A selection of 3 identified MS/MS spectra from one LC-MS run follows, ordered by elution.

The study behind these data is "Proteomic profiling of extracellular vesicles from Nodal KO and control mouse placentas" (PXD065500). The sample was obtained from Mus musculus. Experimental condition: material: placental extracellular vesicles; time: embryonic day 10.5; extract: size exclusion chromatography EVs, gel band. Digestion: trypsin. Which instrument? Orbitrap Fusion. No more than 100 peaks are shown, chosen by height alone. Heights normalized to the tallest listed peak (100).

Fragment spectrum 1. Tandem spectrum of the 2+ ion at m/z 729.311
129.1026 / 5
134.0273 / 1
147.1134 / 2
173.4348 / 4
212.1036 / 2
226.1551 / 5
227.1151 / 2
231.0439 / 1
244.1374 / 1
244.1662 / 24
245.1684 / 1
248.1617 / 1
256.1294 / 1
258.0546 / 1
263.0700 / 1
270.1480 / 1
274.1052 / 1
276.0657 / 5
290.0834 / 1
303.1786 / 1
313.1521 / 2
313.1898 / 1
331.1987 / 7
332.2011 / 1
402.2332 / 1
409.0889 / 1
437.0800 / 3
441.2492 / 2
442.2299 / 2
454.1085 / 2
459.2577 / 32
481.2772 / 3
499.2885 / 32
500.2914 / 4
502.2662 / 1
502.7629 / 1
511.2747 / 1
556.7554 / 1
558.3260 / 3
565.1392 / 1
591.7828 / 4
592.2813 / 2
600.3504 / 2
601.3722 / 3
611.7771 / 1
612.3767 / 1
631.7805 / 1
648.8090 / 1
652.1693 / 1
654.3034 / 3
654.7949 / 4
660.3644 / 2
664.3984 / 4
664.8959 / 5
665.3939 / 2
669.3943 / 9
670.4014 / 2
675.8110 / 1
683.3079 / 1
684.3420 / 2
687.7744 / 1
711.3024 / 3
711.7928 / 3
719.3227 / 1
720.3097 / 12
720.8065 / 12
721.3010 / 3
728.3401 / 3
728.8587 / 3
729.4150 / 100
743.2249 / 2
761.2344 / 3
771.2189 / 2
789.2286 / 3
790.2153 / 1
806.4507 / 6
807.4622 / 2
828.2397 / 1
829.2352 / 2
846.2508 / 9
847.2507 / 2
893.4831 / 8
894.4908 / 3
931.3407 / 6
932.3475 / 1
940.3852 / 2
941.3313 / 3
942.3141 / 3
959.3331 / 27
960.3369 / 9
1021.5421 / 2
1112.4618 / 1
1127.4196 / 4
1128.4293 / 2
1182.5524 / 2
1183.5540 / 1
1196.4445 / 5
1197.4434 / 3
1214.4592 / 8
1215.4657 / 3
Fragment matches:
mz,ion
499.2885,y5
959.3331,b8
244.1662,y2
720.8065,parent-NH3++
720.3097,parent-H2O++
669.3943,y7
960.3369,b8 M+1
846.2508,b7
893.4831,y9
1214.4592,b11
331.1987,y3
931.3407,a8
806.4507,y8
276.0657,b2
129.1026,y1-H2O
1196.4445,b11-H2O
226.1551,y2-H2O
500.2914,y5 M+1
1127.4196,b10
591.7828,y11++
942.3141,b8-NH3
941.3313,b8-H2O
437.0800,b3
721.3010,parent-NH3++ M+1
894.4908,y9 M+1
1197.4434,b11-H2O M+1
481.2772,y5-H2O
761.2344,a6
789.2286,b6
1215.4657,b11 M+1
1182.5524,y11
670.4014,y7 M+1
592.2813,y11++ M+1
1021.5421,y10
147.1134,y1
829.2352,b7-NH3
847.2507,b7 M+1
1128.4293,b10 M+1
771.2189,b6-H2O
807.4622,y8 M+1
565.1392,b4
502.2662,y10-H2O++
828.2397,b7-H2O
134.0273,a1
502.7629,y10-H2O++ M+1
932.3475,a8 M+1
256.1294,internal-PAS
1183.5540,y11 M+1
313.1898,y3-H2O
648.8090,y12++
652.1693,b5
612.3767,y6
245.1684,y2 M+1
402.2332,y4
409.0889,a3
332.2011,y3 M+1
511.2747,y10++
258.0546,b2-H2O
290.0834,internal-C[+58.0055]Q
Call: C[+58.0055]NC[+58.0055]QSHGIPASPK (0.90)
Protein's organism: Mus musculus

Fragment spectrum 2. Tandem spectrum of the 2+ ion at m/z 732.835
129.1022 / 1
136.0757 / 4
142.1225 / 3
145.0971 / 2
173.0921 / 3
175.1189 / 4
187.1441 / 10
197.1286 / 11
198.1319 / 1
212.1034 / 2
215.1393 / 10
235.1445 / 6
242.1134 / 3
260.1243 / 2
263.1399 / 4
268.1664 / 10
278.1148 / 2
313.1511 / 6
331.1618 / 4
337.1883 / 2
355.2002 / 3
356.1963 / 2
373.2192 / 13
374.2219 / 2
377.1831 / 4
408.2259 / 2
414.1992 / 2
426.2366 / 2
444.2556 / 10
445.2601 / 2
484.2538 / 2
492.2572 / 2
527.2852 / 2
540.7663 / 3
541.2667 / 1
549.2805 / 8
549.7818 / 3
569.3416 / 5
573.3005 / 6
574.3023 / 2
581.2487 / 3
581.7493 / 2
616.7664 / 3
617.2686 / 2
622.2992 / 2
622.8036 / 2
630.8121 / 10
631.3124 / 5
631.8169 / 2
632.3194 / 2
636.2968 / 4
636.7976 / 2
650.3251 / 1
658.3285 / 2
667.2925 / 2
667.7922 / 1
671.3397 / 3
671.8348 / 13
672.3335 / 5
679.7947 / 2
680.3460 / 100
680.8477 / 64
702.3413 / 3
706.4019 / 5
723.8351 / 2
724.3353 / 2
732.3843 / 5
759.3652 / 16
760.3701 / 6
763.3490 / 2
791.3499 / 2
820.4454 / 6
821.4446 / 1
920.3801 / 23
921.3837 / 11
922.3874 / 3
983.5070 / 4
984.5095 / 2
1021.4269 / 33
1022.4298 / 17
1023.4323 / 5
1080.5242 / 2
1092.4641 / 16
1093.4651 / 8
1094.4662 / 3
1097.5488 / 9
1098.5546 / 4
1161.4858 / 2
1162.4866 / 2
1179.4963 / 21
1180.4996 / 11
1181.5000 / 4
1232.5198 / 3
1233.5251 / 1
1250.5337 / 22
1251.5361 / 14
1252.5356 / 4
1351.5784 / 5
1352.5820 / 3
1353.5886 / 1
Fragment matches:
mz,ion
1021.4269,b10
920.3801,y8
1250.5337,y12
1179.4963,y11
1022.4298,b10 M+1
759.3652,y7
1092.4641,b11
1251.5361,y12 M+1
197.1286,b2-H2O
1180.4996,y11 M+1
921.3837,y8 M+1
187.1441,a2
215.1393,b2
268.1664,b3-H2O
1093.4651,b11 M+1
573.3005,y5
760.3701,y7 M+1
1351.5784,y13
1023.4323,b10 M+2
175.1189,y1
1252.5356,y12 M+2
1181.5000,y11 M+2
331.1618,internal-TASA
1352.5820,y13 M+1
355.2002,b4-H2O
581.2487,y11-H2O++
616.7664,y12-H2O++
1094.4662,b11 M+2
1232.5198,y12-H2O
702.3413,y6
173.0921,internal-TA
922.3874,y8 M+2
242.1134,internal-TAS-H2O
260.1243,internal-TAS
723.8351,parent-H2O++
1161.4858,y11-H2O
617.2686,y12-H2O++ M+1
426.2366,b5-H2O
356.1963,y3-NH3
724.3353,parent-H2O++ M+1
145.0971,internal-TA-CO
667.2925,y13-H2O++
574.3023,y5 M+1
527.2852,b6-H2O
1162.4866,y11-H2O M+1
581.7493,y11-H2O++ M+1
1233.5251,y12-H2O M+1
667.7922,y13-H2O++ M+1
1353.5886,y13 M+2
198.1319,b2-H2O M+1
Call: ITASATC[+58.0055]GEEAPTR (0.90)
Protein's organism: Mus musculus

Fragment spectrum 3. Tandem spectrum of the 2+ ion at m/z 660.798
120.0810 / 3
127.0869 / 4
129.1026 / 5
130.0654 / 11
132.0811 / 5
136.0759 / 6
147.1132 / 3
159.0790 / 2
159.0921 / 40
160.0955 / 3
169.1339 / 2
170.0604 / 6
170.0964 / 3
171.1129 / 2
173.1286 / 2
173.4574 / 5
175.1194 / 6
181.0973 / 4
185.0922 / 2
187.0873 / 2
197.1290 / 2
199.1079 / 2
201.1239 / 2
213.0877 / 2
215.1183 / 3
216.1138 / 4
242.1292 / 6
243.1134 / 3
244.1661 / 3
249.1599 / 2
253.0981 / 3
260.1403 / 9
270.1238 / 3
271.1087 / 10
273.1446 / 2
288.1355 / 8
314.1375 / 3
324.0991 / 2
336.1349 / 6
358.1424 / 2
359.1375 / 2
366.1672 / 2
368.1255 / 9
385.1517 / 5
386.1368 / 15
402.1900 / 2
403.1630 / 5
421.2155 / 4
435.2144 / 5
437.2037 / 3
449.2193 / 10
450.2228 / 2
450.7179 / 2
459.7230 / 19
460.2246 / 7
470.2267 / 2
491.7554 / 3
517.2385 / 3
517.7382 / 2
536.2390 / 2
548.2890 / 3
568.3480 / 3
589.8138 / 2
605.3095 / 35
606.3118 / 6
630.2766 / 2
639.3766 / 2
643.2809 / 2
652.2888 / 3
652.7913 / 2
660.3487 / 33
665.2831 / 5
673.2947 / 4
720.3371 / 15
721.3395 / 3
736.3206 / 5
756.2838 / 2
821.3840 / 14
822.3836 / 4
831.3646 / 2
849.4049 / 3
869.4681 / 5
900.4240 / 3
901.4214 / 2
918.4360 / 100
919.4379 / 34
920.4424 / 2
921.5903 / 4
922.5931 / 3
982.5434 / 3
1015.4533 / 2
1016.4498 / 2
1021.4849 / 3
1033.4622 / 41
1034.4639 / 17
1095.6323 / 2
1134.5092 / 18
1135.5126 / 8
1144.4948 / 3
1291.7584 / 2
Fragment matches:
mz,ion
918.4360,y8
1033.4622,y9
159.0921,imm. W
605.3095,y5
919.4379,y8 M+1
459.7230,y8++
1134.5092,y10
1034.4639,y9 M+1
720.3371,y6
821.3840,y7
449.2193,y3
260.1403,a2
1135.5126,y10 M+1
288.1355,b2
460.2246,y8++ M+1
606.3118,y5 M+1
336.1349,y2
175.1194,y1
385.1517,b3-H2O
403.1630,b3
181.0973,internal-PT-H2O
822.3836,y7 M+1
652.2888,parent-NH3++
548.2890,y4
270.1238,b2-H2O
721.3395,y6 M+1
517.2385,y9++
900.4240,y8-H2O
314.1375,internal-TDP
160.0955,imm. W M+1
901.4214,y8-H2O M+1
185.0922,internal-DP-CO
1016.4498,y9-H2O M+1
199.1079,internal-PT
920.4424,y8 M+2
1015.4533,y9-H2O
213.0877,internal-DP
171.1129,internal-PT-CO
402.1900,y7-H2O++
652.7913,parent-NH3++ M+1
450.7179,y8-H2O++
517.7382,y9++ M+1
450.2228,y3 M+1
470.2267,internal-PTDGV
Call: WTDPTDGVIC[+58.0055]R (0.90)
Protein's organism: Mus musculus